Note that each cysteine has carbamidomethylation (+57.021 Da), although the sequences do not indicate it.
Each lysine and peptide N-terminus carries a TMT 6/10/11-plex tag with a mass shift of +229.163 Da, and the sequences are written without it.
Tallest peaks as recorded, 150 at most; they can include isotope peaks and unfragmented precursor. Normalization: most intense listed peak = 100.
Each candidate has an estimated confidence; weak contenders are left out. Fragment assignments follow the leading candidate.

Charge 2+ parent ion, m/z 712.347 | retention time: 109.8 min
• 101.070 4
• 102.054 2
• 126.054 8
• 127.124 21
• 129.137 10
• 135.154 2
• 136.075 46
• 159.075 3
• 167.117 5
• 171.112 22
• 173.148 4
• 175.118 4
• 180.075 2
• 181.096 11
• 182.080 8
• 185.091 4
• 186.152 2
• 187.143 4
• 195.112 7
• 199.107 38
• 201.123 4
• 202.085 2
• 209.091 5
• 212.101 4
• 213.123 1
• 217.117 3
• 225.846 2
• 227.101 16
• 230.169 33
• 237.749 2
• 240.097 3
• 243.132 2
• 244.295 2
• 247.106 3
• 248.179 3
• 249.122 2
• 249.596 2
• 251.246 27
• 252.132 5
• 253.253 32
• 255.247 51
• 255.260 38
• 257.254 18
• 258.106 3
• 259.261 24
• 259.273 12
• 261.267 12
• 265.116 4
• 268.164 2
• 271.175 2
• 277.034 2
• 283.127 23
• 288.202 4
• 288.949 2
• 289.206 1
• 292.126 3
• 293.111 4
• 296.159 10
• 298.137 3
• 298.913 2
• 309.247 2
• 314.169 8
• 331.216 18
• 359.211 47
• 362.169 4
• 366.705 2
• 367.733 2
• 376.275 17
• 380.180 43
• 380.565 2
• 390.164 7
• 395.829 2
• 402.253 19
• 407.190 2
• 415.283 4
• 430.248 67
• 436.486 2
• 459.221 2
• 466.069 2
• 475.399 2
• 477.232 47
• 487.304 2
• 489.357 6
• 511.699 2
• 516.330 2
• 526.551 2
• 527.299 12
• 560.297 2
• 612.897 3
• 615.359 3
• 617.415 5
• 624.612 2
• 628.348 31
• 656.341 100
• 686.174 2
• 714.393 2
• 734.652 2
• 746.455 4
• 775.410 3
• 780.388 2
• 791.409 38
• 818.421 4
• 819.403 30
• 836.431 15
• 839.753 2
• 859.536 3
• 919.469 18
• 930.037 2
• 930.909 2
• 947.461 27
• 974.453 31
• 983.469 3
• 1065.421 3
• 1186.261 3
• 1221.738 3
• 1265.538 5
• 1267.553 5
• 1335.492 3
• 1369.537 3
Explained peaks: 182.080 y1 +Y; 283.127 y2 +T; 380.180 y3 +P; 477.232 y4 +P; 359.211 b1 +E; 430.248 b2 +A; 527.299 b3 +P; 656.341 b4 +E; 819.403 b5 +Y; 947.461 b6 +Q; 265.116 y2-H2O; 362.169 y3-H2O; 459.221 y4-H2O; 331.216 a1; 402.253 a2; 628.348 a4; 791.409 a5; 919.469 a6; 167.117 internal-PP-CO; 171.112 internal-PT-CO; 181.096 internal-PT-H2O; 195.112 internal-PP; 199.107 internal-PT; 209.091 internal-PE-H2O; 227.101 internal-PE; 292.126 internal-YQ; 293.111 internal-EY; 296.159 internal-PPT; 298.137 internal-APE; 390.164 internal-PEY; 101.070 immonium Q; 102.054 immonium E; 136.075 immonium Y; 230.169 whole tag; 127.124 reporter ion; 129.137 reporter ion
Best candidate: EAPEYQPPTY
Estimated confidence: 99%
Other contenders: none
Molecular formula: C63[13C]4H95N12[15N]O21 | Monoisotopic mass: 1422.6870 Da | Matched intensity: 62% | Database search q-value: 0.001 | Species: Mytilus galloprovincialis

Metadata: Sample species: Mytilus galloprovincialis. Digestion of the proteins employed trypsin. For these measurements the instrument was LTQ Orbitrap Elite.